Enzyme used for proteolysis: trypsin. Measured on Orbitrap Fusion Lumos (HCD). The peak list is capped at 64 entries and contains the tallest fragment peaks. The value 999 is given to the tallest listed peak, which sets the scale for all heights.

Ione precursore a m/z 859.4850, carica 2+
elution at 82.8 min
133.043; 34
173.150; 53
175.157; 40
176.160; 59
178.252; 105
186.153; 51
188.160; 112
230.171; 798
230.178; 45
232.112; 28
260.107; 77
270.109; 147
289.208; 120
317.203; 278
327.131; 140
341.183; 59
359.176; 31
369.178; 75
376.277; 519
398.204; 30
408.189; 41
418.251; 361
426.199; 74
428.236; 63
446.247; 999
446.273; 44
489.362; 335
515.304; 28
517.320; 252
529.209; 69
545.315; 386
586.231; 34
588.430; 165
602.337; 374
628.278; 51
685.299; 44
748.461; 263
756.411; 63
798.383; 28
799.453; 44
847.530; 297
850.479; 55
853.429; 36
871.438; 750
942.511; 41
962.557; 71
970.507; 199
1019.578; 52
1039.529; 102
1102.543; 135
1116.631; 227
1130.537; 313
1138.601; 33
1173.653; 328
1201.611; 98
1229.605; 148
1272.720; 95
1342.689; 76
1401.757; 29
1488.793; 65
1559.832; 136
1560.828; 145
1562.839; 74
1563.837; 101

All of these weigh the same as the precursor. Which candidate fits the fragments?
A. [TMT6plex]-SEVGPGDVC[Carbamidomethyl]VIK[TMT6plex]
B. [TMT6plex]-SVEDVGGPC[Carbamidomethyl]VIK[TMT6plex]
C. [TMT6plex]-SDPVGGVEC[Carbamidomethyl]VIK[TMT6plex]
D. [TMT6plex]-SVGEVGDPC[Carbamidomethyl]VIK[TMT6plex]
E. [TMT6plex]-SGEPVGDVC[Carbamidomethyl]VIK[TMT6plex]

Choice A ([TMT6plex]-SEVGPGDVC[Carbamidomethyl]VIK[TMT6plex]). Series b and y, matched ions: 21 for A, 12 for B, 10 for C, 12 for D and 15 for E.

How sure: 99%
Matched peaks:
ion	m/z
y1	376.28
y2	489.36
y3	588.43
y4	748.46
y5	847.53
y6	962.56
y7	1019.58
y8	1116.63
y9	1173.65
y10	1272.72
y11	1401.76
b1	317.20
b2	446.25
b3	545.32
b4	602.34
b6	756.41
b7	871.44
b8	970.51
b9	1130.54
b10	1229.61
b11	1342.69
b2-H2O	428.24
b7-H2O	853.43
a1	289.21
a2	418.25
a3	517.32
a8	942.51
a9	1102.54
a10	1201.61
p-H2O 2+	850.48
internal VC[Carbamidomethyl]-CO	232.11
internal VC[Carbamidomethyl]	260.11
internal PGD	270.11
internal GPGD	327.13
internal VC[Carbamidomethyl]V	359.18
internal PGDV	369.18
internal PGDVC[Carbamidomethyl]	529.21
internal PGDVC[Carbamidomethyl]V	628.28
imm C(cam)	133.04
tag ion	230.17